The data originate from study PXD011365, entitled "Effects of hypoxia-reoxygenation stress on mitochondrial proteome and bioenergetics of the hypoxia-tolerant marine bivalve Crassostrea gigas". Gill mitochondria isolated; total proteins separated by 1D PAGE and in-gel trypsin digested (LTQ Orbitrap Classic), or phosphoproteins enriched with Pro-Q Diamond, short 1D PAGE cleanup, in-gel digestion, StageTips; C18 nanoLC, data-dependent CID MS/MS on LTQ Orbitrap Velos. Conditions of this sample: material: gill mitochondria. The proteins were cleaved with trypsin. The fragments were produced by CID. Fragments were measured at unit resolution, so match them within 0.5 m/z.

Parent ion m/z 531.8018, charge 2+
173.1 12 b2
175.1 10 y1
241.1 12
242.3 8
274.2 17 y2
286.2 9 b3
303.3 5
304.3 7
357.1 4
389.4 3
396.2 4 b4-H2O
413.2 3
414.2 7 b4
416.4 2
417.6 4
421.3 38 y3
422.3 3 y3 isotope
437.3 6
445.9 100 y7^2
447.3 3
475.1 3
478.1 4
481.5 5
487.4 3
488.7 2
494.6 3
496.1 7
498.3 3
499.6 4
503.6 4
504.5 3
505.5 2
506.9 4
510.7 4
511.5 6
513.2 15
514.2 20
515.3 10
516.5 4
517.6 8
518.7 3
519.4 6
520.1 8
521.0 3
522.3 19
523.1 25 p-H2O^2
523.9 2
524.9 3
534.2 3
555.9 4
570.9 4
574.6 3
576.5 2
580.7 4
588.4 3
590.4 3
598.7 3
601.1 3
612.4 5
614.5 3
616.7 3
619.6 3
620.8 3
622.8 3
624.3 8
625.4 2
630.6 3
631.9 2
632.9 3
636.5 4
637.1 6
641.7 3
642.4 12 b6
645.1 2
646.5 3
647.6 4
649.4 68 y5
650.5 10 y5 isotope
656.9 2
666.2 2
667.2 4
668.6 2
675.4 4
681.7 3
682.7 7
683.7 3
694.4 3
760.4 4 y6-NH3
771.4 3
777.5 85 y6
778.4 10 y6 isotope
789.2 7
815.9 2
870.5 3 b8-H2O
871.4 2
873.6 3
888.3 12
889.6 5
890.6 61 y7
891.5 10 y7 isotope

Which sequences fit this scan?
1. TALQDLFVR (99%)

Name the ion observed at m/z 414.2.
You are looking at b4 at m/z 414.2, which corresponds to the first 4 residues (TALQ), charge 1+.

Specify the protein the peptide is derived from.
Laminin subunit beta-1 (A0A8W8MMB2), residues 1473 to 1481 (not unique: other genes encoding it, 2).